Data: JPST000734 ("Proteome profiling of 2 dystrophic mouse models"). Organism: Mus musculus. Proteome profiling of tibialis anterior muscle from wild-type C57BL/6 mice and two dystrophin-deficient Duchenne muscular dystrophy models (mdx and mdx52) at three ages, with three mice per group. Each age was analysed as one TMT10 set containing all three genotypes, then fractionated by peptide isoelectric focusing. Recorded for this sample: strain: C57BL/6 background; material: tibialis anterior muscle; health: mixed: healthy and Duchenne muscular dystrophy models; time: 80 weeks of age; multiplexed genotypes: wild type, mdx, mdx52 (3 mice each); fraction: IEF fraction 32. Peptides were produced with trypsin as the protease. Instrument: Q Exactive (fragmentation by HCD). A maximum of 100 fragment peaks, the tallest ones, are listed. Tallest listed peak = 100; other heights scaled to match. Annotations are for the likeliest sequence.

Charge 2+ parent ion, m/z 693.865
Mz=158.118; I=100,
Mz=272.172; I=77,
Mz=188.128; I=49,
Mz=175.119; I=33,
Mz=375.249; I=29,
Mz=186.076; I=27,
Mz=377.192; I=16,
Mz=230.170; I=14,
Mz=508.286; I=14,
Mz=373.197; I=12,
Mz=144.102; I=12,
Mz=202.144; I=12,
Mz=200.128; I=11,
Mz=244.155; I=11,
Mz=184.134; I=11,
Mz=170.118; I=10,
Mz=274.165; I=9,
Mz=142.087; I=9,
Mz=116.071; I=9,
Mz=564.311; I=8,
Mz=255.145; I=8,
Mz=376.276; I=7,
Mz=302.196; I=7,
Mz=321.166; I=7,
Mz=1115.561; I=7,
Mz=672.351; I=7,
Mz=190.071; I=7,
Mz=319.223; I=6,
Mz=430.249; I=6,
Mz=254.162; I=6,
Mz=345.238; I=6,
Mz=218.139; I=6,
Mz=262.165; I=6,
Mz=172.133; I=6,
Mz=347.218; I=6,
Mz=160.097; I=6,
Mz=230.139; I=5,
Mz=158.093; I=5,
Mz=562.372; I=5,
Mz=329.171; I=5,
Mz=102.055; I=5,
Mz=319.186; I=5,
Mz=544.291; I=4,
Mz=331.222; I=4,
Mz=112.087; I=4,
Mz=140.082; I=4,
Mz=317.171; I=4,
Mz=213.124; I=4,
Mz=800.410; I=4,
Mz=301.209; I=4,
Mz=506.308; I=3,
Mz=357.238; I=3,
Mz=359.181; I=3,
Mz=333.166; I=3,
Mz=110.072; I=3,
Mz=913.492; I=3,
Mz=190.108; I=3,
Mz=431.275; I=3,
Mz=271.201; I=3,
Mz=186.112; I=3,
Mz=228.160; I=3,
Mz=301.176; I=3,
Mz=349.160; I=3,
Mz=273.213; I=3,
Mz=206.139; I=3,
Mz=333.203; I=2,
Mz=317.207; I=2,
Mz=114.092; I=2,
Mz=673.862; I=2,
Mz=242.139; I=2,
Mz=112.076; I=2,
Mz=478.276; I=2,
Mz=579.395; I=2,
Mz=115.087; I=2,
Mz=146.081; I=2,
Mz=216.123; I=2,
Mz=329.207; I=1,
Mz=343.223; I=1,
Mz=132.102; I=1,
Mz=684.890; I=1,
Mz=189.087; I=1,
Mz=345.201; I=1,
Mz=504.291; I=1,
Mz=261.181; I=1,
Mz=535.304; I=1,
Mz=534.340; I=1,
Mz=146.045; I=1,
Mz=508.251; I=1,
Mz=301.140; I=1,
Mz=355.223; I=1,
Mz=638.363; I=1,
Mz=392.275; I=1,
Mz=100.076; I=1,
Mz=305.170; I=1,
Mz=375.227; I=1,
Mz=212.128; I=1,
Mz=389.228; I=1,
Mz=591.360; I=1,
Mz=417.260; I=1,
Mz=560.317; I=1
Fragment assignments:
175.119 → y1 +R
272.172 → y2 +P
301.209 → b1 +[+229.1629]-A
430.249 → b2 +E
544.291 → b3 +N
672.351 → b4 +Q
800.410 → b6 +AG
913.492 → b7 +L
1115.561 → b9 +SD
158.093 → y1-17
254.162 → y2-18
255.145 → y2-17
273.213 → a1
102.055 → imm(E)
112.087 → imm(R-17)
230.170 → whole tag
Leading candidate: [+229.1629]-AENQAGLSDPR
Confidence: confident, 99%
Modified residues: a TMT 6/10/11-plex tag on the N-terminus | Matched intensity: 26% | Backbone bonds with an ion: 8 of 10 | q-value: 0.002 | Protein match: Titin (Ttn, A2ASS6) | Order not fixed by the main ion series: A5-G6, S8-D9